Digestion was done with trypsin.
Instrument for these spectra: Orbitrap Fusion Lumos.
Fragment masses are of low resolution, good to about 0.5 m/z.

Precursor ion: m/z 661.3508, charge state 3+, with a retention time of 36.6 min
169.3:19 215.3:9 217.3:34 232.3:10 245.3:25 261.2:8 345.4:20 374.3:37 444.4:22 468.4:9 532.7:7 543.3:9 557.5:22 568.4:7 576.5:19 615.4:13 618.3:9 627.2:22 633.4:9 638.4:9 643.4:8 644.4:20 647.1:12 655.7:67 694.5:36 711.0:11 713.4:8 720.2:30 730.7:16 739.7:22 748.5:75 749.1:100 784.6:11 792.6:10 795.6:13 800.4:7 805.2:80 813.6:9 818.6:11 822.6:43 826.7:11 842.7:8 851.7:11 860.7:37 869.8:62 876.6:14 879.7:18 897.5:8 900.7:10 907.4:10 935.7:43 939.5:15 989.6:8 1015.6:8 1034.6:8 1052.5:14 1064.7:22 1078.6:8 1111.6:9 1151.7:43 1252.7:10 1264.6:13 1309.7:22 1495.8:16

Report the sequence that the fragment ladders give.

Precursor at m/z 661.3508 and 3+, hence neutral mass 1981.031 Da.

Start at 19.018 (water plus a proton) and follow the y series from the C-terminus:
y2 232.3: +213.3 = perhaps G + R, or N + V (order unknown)
y3 345.4: +113.1 = L/I
y4 444.4: +99.0 = V
y5 557.5: +113.1 = L/I
y6 694.5: +137.0 = H
y7 822.6: +128.1 = K/Q
y8 935.7: +113.1 = L/I
y9 1064.7: +129.0 = E
y10 1151.7: +87.0 = S
y11 1252.7: +101.0 = T
y12 1309.7: +57.0 = G
y(n) 1495.8: +186.1 = perhaps W, or A + D, or E + G, or S + V (order unknown)
MH+ exceeds the last y ion by 486.2, corresponding to a stretch of undetermined residues

In the b series, reading runs from the N-terminus and begins at a proton (1.007):
b2 245.3: +244.3 = perhaps D + E, or F + P, or L/I + M, or M(+15.99) + P (order unknown)
b3 374.3: +129.0 = E

b 374.3 plus y 1495.8 differs from the neutral mass plus two protons by 112.9 = L/I

So far the sequence reads {244.3}EL{186.1}GTSEL(K/Q)HLVL{213.3}, with masses in place of the unread parts. Any L could be I.

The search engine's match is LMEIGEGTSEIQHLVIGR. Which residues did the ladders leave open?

The gap of 244.3 is LM, calculated 244.125.
The gap of 186.1 is GE, calculated 186.064.
The gap of 213.3 is GR, calculated 213.123.
The peptide's calculated mass is 1981.030 Da.

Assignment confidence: 99%
Peak annotations:
- a2, 217.3
- y2, 232.3
- b2, 245.3
- y3, 345.4
- b3, 374.3
- y4, 444.4
- y8++, 468.4
- y9++, 532.7
- y5, 557.5
- y10++, 576.5
- y11++, 627.2
- y6, 694.5
- y13-H2O++, 711.0
- b13++, 713.4
- y13++, 720.2
- y14-H2O++, 739.7
- y14++, 748.5
- y15++, 805.2
- b8-H2O, 813.6
- y7, 822.6
- y16-H2O++, 860.7
- y16++, 869.8
- y8, 935.7
- y9, 1064.7
- y10, 1151.7
- y11, 1252.7
- y12, 1309.7
- y14, 1495.8